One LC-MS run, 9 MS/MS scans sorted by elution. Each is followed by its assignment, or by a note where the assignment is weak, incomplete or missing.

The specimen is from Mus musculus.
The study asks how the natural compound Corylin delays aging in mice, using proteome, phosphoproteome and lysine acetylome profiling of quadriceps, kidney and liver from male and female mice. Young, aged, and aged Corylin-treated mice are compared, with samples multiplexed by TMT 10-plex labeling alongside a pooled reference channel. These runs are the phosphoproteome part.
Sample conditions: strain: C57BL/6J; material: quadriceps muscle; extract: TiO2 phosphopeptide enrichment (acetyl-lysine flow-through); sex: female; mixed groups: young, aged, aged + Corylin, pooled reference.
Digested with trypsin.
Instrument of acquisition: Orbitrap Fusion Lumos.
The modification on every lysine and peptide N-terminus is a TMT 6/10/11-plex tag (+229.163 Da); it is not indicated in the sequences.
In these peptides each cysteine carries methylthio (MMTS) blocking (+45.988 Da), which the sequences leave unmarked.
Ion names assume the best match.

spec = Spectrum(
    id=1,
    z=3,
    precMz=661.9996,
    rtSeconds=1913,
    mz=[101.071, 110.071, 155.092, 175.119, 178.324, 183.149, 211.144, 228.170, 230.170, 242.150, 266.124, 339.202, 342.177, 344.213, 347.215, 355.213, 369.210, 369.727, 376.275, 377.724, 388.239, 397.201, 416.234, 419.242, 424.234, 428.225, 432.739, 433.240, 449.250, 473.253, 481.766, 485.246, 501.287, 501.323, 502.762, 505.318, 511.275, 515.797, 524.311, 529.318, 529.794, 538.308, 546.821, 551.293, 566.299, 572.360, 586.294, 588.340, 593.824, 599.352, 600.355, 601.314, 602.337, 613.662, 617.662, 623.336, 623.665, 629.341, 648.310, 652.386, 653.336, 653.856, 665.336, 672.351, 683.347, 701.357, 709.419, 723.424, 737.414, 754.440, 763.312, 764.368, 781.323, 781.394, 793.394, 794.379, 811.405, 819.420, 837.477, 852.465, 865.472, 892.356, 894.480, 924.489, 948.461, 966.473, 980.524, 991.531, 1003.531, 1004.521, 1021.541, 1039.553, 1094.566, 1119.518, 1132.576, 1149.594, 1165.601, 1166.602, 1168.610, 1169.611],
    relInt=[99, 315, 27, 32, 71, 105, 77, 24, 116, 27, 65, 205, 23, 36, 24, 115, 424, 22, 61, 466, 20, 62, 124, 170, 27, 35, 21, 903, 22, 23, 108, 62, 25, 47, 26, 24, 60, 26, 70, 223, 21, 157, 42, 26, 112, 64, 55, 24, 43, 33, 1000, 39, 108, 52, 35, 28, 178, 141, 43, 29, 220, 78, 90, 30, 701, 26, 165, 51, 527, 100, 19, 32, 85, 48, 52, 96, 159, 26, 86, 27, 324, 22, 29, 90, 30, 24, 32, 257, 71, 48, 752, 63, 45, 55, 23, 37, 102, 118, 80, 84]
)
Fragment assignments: 175.119 is y(1) +R | 781.323 is y(7) | 1119.518 is y(10) +PLQ | 416.234 is b(2) +GE | 529.318 is b(3) +I | 600.355 is b(4) +A | 737.414 is b(5) +H | 369.210 is b(5)^2 | 865.472 is b(6) +Q | 433.240 is b(6)^2 | 481.766 is b(7)^2 +P | 538.308 is b(8)^2 +L | 602.337 is b(9)^2 +Q | 428.225 is y(4)-H3PO4 | 485.246 is y(5)-H3PO4 | 586.294 is y(6)-H3PO4 | 683.347 is y(7)-H3PO4 | 763.312 is y(7)-H2O | 342.177 is y(7)-H3PO4^2 | 811.405 is y(8)-H3PO4 | 892.356 is y(8)-NH3 | 924.489 is y(9)-H3PO4 | 1021.541 is y(10)-H3PO4 | 511.275 is y(10)-H3PO4^2 | 1149.594 is y(11)-H3PO4 | 424.234 is b(6)-H2O^2 | 473.253 is b(7)-NH3^2 | 529.794 is b(8)-NH3^2 | 593.824 is b(9)-NH3^2 | 388.239 is a(2) | 501.323 is a(3) | 572.360 is a(4) | 709.419 is a(5) | 837.477 is a(6) | 629.341 is precursor-H3PO4^3 | 183.149 is int PL-CO | 211.144 is int PL | 242.150 is int LQ | 266.124 is int HQ | 339.202 is int QPL | 101.071 is immonium Q | 110.071 is immonium H | 230.170 is cleaved tag
Best candidate: GEIAHQPLQPTGPS[Phospho]SR
Confidence in the match: 50%
Next best: GEIAHQPLQPTGPSS[Phospho]R (confidence 45%)
Too few site-determining ions to place the modification firmly.

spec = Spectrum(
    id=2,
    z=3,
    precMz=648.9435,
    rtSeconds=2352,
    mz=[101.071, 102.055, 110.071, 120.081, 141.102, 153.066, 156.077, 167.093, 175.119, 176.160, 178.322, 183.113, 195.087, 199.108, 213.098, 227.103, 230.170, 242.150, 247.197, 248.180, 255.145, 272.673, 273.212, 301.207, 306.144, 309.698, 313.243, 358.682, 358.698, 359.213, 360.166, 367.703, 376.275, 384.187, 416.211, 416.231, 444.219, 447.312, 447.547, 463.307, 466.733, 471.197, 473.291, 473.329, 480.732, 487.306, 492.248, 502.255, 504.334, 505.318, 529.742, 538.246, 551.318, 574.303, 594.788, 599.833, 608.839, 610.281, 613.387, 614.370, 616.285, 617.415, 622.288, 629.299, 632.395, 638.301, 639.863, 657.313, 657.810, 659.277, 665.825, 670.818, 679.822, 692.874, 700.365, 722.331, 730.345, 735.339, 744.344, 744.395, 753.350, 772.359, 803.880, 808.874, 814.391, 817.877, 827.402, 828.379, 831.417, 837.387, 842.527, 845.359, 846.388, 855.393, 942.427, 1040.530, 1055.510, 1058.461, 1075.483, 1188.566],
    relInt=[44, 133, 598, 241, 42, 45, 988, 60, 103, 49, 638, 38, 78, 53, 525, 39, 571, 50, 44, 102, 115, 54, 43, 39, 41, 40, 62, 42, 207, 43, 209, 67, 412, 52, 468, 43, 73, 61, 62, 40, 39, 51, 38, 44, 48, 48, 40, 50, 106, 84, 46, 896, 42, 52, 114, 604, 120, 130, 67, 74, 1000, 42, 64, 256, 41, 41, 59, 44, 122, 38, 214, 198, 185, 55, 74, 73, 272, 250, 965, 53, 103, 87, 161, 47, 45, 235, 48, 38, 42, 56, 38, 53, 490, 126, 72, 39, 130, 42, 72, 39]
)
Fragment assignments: 156.077 is y(1) +H | 213.098 is y(2) +G | 360.166 is y(3) +F | 301.207 is b(1) +A | 272.673 is b(3)^2 +SR | 358.698 is b(5)^2 +GD | 831.417 is b(6) +D | 416.211 is b(6)^2 | 480.732 is b(7)^2 +E | 1075.483 is b(8) +D | 538.246 is b(8)^2 | 1188.566 is b(9) +I | 594.788 is b(9)^2 | 195.087 is y(2)-H2O | 471.197 is y(4)-H2O | 659.277 is y(6)-H3PO4 | 772.359 is y(7)-H3PO4 | 814.391 is b(6)-NH3 | 1058.461 is b(8)-NH3 | 629.299 is b(10)-H3PO4^2 | 679.822 is b(11)-H3PO4^2 | 744.344 is b(12)-H3PO4^2 | 817.877 is b(13)-H3PO4^2 | 846.388 is b(14)-H3PO4^2 | 273.212 is a(1) | 616.285 is precursor-H3PO4^3 | 102.055 is immonium E | 110.071 is immonium H | 120.081 is immonium F | 230.170 is cleaved tag
Best candidate: ASRGDDEDIS[Phospho]TEFGH
Confidence in the match: 60%
Next best: ASRGDDEDIST[Phospho]EFGH (confidence 40%)
Too few site-determining ions to place the modification firmly.

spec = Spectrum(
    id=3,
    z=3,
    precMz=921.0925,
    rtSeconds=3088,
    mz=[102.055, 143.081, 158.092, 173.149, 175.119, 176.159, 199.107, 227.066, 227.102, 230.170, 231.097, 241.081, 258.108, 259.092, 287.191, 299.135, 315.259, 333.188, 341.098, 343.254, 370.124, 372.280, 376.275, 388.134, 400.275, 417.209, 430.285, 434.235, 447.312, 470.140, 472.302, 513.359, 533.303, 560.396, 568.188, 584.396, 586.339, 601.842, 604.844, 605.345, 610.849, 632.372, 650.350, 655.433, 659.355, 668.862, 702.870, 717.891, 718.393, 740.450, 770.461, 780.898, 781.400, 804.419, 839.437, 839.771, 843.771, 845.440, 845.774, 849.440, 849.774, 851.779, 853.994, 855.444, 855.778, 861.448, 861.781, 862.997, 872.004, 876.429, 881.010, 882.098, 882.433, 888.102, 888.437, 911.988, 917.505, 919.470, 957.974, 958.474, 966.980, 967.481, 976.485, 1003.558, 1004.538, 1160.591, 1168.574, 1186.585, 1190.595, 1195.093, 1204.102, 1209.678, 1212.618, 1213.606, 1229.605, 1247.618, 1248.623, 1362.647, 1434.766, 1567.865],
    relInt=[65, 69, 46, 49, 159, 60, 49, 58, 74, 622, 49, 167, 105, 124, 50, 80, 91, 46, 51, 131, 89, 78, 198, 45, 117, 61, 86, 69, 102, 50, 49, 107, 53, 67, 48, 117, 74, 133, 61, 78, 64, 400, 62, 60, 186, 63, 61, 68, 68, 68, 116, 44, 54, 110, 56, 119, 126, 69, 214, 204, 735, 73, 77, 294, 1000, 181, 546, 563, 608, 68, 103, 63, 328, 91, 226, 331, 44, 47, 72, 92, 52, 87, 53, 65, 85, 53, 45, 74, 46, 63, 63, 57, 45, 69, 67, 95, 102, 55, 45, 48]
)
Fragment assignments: 175.119 is y(1) +R | 333.188 is y(3) +GT | 434.235 is y(4) +T | 533.303 is y(5) +V | 632.372 is y(6) +V | 804.419 is y(8) +GD | 917.505 is y(9) +L | 1004.538 is y(10) +S | 343.254 is b(1) +L | 430.285 is b(2) +S | 158.092 is y(1)-NH3 | 417.209 is y(4)-NH3 | 1160.591 is y(12)-H3PO4 | 1247.618 is y(13)-H3PO4 | 586.339 is b(4)-H3PO4 | 472.302 is b(5)-H3PO4^2 | 601.842 is b(8)-H3PO4^2 | 315.259 is a(1) | 230.170 is cleaved tag | 1248.623 is y(13)-H3PO4 13C
Best candidate: LSS[Phospho]SKSGDNSSS[Phospho]SLGDVVTGTR picked at isotope +2
Confidence in the match: 25%
Next best: LSSS[Phospho]KSGDNSSS[Phospho]SLGDVVTGTR picked at isotope +2 (confidence 20%); LSS[Phospho]SKSGDNSS[Phospho]SSLGDVVTGTR picked at isotope +2 (confidence 15%); LSSS[Phospho]KSGDNSS[Phospho]SSLGDVVTGTR picked at isotope +2 (confidence 10%)
Too few site-determining ions to place the modification firmly.

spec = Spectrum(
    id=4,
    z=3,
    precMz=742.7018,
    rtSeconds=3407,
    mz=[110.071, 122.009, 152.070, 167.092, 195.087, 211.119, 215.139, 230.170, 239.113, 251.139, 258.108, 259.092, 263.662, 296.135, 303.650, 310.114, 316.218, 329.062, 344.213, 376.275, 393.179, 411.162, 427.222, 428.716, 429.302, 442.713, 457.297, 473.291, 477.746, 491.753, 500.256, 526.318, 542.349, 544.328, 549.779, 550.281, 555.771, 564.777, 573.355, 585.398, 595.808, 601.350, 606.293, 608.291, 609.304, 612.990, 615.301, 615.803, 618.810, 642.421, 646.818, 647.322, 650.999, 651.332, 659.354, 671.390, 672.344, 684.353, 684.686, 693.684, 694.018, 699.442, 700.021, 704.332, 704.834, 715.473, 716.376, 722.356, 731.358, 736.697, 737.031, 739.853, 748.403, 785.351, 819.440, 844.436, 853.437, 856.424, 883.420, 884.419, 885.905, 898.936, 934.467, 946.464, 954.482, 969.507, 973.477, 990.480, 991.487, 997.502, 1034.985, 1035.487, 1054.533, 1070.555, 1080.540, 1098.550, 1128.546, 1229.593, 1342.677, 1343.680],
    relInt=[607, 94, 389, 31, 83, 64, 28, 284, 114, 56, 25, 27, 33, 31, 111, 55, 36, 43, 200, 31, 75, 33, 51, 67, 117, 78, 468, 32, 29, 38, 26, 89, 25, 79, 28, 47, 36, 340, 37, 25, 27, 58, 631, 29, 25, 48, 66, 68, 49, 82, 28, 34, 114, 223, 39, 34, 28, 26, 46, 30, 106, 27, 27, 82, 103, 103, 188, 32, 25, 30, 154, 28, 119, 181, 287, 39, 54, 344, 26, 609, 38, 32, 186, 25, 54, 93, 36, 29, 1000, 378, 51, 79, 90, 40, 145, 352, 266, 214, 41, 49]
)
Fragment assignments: no ion series assigned
Best candidate: unknown

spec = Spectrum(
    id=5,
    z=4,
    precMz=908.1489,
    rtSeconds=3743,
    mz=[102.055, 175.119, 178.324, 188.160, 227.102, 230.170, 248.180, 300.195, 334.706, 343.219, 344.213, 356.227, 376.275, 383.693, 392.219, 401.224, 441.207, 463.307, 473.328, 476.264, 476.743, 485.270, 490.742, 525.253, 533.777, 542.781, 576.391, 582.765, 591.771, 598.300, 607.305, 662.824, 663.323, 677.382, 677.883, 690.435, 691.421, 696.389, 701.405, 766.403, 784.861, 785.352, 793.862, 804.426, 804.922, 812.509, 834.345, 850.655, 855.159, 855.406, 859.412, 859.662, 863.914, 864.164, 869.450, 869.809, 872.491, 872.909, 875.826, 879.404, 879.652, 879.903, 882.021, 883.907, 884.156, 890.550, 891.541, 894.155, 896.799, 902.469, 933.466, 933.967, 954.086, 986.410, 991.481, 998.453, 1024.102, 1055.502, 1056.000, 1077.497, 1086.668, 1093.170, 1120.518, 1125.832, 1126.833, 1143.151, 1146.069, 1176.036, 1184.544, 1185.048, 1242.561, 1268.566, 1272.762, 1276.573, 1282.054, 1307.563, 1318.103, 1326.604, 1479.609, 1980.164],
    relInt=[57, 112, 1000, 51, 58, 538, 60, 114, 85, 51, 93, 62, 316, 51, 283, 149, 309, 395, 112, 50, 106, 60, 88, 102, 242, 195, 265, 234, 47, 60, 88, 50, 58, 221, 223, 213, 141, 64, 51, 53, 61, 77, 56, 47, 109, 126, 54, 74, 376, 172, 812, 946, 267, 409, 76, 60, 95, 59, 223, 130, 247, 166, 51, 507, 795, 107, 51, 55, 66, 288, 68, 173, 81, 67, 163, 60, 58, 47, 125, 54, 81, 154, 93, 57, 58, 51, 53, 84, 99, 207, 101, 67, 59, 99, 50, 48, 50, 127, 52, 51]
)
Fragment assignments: 376.275 is y(1) +K | 463.307 is y(2) +S | 576.391 is y(3) +L | 690.435 is y(4) +N | 890.550 is y(6) +SI | 1086.668 is y(8) +PV | 696.389 is y(10)^2 +RC | 804.426 is y(12)^2 +SE | 933.466 is y(14)^2 +EE | 1055.502 is y(16)^2 +ED | 344.213 is b(1) +N | 300.195 is b(3)^2 +VR | 383.693 is b(4)^2 +S[Phospho] | 441.207 is b(5)^2 +D | 490.742 is b(6)^2 +V | 334.706 is b(4)-H3PO4^2 | 392.219 is b(5)-H3PO4^2 | 525.253 is b(7)-H3PO4^2 | 582.765 is b(8)-H3PO4^2 | 102.055 is immonium E | 230.170 is cleaved tag | 804.922 is y(12)^2 13C | 933.967 is y(14)^2 13C | 1056.000 is y(16)^2 13C
Best candidate: NVRS[Phospho]DVS[Phospho]DQEEDEESERCPVSINLSK picked at isotope +1
Confidence in the match: 40%
Next best: NVRS[Phospho]DVS[Phospho]DQ[Deamidated]EEDEESERCPVSINLSK (confidence 40%); NVRS[Phospho]DVS[Phospho]DQEEDEESERCPVSIN[Deamidated]LSK (confidence 15%)
Either deamidation, or the instrument picked a heavier isotope.

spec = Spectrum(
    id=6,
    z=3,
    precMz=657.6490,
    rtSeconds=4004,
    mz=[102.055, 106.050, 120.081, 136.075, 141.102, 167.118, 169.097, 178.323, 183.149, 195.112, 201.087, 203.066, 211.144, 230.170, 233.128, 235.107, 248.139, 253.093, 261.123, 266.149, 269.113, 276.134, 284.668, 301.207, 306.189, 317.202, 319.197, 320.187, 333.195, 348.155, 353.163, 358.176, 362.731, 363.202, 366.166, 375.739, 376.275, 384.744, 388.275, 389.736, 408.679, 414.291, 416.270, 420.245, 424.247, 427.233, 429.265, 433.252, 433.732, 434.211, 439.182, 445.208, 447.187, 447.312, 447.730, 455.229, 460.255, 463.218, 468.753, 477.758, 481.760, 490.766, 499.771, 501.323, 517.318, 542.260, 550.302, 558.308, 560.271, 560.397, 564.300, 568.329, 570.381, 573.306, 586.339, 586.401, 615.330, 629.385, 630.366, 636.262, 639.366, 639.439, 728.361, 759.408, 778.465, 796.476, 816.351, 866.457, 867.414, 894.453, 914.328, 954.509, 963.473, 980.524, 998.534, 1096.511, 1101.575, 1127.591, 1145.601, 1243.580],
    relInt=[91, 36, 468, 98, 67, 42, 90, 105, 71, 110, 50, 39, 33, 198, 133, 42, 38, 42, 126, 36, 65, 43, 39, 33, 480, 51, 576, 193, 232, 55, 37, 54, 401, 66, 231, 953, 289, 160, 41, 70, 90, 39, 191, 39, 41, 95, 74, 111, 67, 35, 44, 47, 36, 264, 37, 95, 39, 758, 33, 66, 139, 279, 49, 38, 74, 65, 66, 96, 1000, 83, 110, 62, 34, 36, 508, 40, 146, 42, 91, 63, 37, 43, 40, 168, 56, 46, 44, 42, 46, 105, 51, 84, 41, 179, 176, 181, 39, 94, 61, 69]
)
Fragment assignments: 106.050 is y(1) +S | 269.113 is y(2) +Y | 366.166 is y(3) +P | 463.218 is y(4) +P | 560.271 is y(5) +P | 728.361 is y(7) +PA | 317.202 is b(1) +S | 416.270 is b(2) +V | 517.318 is b(3) +T | 894.453 is b(6) +S[Phospho]PI | 1096.511 is b(8) +SD | 1243.580 is b(9) +F | 348.155 is y(3)-H2O | 445.208 is y(4)-H2O | 542.260 is y(5)-H2O | 586.339 is b(4)-H3PO4 | 796.476 is b(6)-H3PO4 | 963.473 is b(7)-H2O | 998.534 is b(8)-H3PO4 | 1145.601 is b(9)-H3PO4 | 388.275 is a(2) | 866.457 is a(6) | 266.149 is int PAP | 358.176 is int PPY | 363.202 is int PAPP | 447.187 is int SDFP | 455.229 is int PPPY | 460.255 is int PAPPP | 120.081 is immonium F | 136.075 is immonium Y | 230.170 is cleaved tag
Best candidate: SVTS[Phospho]PISDFPAPPPYS
Confidence in the match: 99%
Next best: none found

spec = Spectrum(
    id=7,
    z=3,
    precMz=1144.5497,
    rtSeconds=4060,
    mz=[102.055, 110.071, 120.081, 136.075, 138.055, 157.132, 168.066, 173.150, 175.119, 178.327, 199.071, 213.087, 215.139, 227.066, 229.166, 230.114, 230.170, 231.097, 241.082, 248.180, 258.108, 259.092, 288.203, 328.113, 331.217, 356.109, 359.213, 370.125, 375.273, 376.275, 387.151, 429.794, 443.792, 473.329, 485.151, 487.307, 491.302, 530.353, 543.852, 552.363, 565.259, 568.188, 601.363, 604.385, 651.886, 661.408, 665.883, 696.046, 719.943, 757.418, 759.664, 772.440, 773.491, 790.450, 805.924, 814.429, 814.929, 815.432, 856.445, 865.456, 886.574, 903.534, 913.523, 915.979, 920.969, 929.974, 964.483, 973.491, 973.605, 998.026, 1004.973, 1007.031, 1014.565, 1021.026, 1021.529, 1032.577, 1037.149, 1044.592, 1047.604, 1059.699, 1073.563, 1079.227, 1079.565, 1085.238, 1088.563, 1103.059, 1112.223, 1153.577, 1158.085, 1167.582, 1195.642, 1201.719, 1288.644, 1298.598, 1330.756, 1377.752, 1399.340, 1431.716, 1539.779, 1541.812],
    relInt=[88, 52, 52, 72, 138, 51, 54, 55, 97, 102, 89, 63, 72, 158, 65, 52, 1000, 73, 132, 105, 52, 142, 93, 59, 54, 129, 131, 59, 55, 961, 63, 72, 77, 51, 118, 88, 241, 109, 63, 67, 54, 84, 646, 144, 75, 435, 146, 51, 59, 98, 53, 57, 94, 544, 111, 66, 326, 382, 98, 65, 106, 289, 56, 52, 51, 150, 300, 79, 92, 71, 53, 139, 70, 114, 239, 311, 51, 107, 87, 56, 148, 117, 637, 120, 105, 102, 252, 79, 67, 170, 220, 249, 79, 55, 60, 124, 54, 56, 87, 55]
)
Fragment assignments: 376.275 is y(1) +K | 491.302 is y(2) +N[Deamidated] | 604.385 is y(3) +L | 661.408 is y(4) +G | 790.450 is y(5) +E | 903.534 is y(6) +I | 1032.577 is y(7) +E | 1195.642 is y(8) +Y | 359.213 is b(1) +E | 773.491 is b(3) +GK | 886.574 is b(4) +L | 443.792 is b(4)^2 | 973.605 is b(5) +S | 487.307 is b(5)^2 | 543.852 is b(6)^2 +L | 1201.719 is b(7) +D | 601.363 is b(7)^2 | 1330.756 is b(8) +E | 665.883 is b(8)^2 | 772.440 is y(5)-H2O | 1014.565 is y(7)-H2O | 1377.752 is y(10)-H2O | 757.418 is b(11)-H3PO4^2 | 814.929 is b(12)-H3PO4^2 | 331.217 is a(1) | 102.055 is immonium E | 136.075 is immonium Y | 230.170 is cleaved tag | 815.432 is b(12)-H3PO4^2 13C
Best candidate: EGKLSLDEGGS[Phospho]DT[Phospho]ESLYEIEGLN[Deamidated]K
Confidence in the match: 85%
Next best: none found

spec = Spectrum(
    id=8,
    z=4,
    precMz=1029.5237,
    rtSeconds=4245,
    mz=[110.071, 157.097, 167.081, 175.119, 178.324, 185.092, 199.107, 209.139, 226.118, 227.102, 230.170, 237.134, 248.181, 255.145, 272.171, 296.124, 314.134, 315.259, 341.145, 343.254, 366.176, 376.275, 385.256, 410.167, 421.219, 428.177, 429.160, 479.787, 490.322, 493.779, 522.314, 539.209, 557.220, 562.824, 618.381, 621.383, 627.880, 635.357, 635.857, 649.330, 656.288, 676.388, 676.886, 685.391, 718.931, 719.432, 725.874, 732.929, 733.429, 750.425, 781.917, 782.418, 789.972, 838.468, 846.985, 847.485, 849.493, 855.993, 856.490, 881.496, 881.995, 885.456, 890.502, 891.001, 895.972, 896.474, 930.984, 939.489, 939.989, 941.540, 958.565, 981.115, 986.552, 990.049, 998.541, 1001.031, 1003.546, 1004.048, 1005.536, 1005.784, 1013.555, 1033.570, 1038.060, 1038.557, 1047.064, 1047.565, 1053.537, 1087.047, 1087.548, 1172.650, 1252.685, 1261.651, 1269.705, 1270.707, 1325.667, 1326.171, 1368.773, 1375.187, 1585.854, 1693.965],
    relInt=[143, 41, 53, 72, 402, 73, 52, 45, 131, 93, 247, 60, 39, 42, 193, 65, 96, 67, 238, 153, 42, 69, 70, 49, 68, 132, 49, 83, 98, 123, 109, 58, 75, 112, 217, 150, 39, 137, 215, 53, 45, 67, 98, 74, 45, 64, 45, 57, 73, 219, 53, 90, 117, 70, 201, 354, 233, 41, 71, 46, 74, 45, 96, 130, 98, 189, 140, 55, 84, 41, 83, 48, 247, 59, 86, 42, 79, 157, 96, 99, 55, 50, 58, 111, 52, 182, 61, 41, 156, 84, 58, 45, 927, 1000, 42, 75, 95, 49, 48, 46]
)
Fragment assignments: 175.119 is y(1) +R | 272.171 is y(2) +P | 385.256 is y(3) +L | 522.314 is y(4) +H | 621.383 is y(5) +V | 750.425 is y(6) +E | 849.493 is y(7) +V | 986.552 is y(8) +H | 493.779 is y(8)^2 | 1172.650 is y(10) +SV | 1269.705 is y(11) +P | 635.357 is y(11)^2 | 1368.773 is y(12) +V | 343.254 is b(1) +L | 490.322 is b(2) +F | 618.381 is b(3) +Q | 958.565 is b(6) +PSR | 479.787 is b(6)^2 | 781.917 is b(11)^2 | 895.972 is b(13)^2 +LD | 939.489 is b(14)^2 +S | 255.145 is y(2)-NH3 | 1252.685 is y(11)-NH3 | 941.540 is b(6)-NH3 | 562.824 is b(8)-H3PO4^2 | 676.388 is b(10)-H3PO4^2 | 732.929 is b(11)-H3PO4^2 | 846.985 is b(13)-H3PO4^2 | 890.502 is b(14)-H3PO4^2 | 930.984 is b(14)-NH3^2 | 1003.546 is b(16)-H3PO4^2 | 1047.064 is b(17)-H3PO4^2 | 1087.047 is b(17)-H2O^2 | 1087.548 is b(17)-NH3^2 | 315.259 is a(1) | 157.097 is int PS-CO | 167.081 is int PS-H2O | 185.092 is int PS | 199.107 is int PE-CO | 209.139 is int VH-CO | 226.118 is int QP | 227.102 is int PE | 237.134 is int VH | 296.124 is int SPE-H2O | 314.134 is int SPE | 341.145 is int PQD | 366.176 is int HVE | 421.219 is int PSVH | 428.177 is int SPQD | 429.160 is int DSPE | 649.330 is int PSVHVE | 110.071 is immonium H | 230.170 is cleaved tag | 635.857 is y(11)^2 13C | 676.886 is b(10)-H3PO4^2 13C | 733.429 is b(11)-H3PO4^2 13C | 782.418 is b(11)^2 13C | 847.485 is b(13)-H3PO4^2 13C | 891.001 is b(14)-H3PO4^2 13C | 896.474 is b(13)^2 13C | 939.989 is b(14)^2 13C | 1004.048 is b(16)-H3PO4^2 13C | 1047.565 is b(17)-H3PO4^2 13C | 1270.707 is y(11) 13C
Best candidate: LFQPSRPS[Phospho]LNLLDSPESPQDSQVPSVHVEVHLPR picked at isotope +1
Confidence in the match: 65%
Next best: LFQPSRPS[Phospho]LNLLDSPESPQ[Deamidated]DSQVPSVHVEVHLPR (confidence 15%); LFQPSRPS[Phospho]LNLLDSPESPQDSQ[Deamidated]VPSVHVEVHLPR (confidence 15%)
Either deamidation, or the instrument picked a heavier isotope.

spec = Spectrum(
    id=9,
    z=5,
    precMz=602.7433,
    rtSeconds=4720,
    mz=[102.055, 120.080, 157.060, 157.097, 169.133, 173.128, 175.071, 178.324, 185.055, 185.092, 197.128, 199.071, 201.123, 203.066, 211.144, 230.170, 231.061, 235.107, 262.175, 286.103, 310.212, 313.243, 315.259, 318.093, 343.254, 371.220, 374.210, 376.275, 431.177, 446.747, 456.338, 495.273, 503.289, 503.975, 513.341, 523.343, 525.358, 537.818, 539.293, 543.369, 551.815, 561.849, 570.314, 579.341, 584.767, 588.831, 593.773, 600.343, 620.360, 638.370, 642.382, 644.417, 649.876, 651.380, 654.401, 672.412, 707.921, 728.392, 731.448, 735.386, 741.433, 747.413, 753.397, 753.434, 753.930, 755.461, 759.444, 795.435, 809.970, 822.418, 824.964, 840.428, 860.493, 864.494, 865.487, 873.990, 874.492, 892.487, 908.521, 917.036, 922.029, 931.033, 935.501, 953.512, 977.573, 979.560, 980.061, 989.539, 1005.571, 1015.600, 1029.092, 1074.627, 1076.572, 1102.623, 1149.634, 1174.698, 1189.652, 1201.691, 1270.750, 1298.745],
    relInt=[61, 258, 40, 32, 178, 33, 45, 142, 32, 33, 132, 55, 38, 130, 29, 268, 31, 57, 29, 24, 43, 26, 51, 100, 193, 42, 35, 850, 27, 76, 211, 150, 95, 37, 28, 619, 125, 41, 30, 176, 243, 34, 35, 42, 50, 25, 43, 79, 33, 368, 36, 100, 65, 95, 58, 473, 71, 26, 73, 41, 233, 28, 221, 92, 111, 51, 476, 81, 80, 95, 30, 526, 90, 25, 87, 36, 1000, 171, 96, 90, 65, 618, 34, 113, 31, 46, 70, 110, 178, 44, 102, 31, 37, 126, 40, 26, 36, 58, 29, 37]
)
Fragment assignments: 376.275 is y(1) +K | 523.343 is y(2) +F | 262.175 is y(2)^2 | 638.370 is y(3) +D | 753.397 is y(4) +D | 840.428 is y(5) +S | 953.512 is y(6) +I | 1149.634 is y(8) +PV | 343.254 is b(1) +I | 456.338 is b(2) +L | 543.369 is b(3) +S | 672.412 is b(4) +E | 759.444 is b(5) +S | 753.434 is b(12)^2 | 809.970 is b(13)^2 +I | 874.492 is b(14)^2 +Q[Deamidated] | 931.033 is b(15)^2 +L | 979.560 is b(16)^2 +P | 1029.092 is b(17)^2 +V | 620.360 is y(3)-H2O | 735.386 is y(4)-H2O | 822.418 is y(5)-H2O | 935.501 is y(6)-H2O | 525.358 is b(3)-H2O | 654.401 is b(4)-H2O | 741.433 is b(5)-H2O | 865.487 is b(14)-H2O^2 | 922.029 is b(15)-H2O^2 | 315.259 is a(1) | 644.417 is a(4) | 731.448 is a(5) | 157.097 is int SP-CO | 169.133 is int PV-CO | 173.128 is int LS-CO | 175.071 is int SD-CO | 185.055 is int SD-H2O | 185.092 is int SP | 197.128 is int PV | 201.123 is int LS | 203.066 is int SD | 211.144 is int LP | 231.061 is int DD | 310.212 is int LPV | 318.093 is int SDD | 431.177 is int ISDD | 102.055 is immonium E | 120.080 is immonium F | 230.170 is cleaved tag | 753.930 is b(12)^2 13C | 980.061 is b(16)^2 13C
Best candidate: ILSESPPPARLDIQ[Deamidated]LPVISDDFK
Confidence in the match: 95%
Next best: none found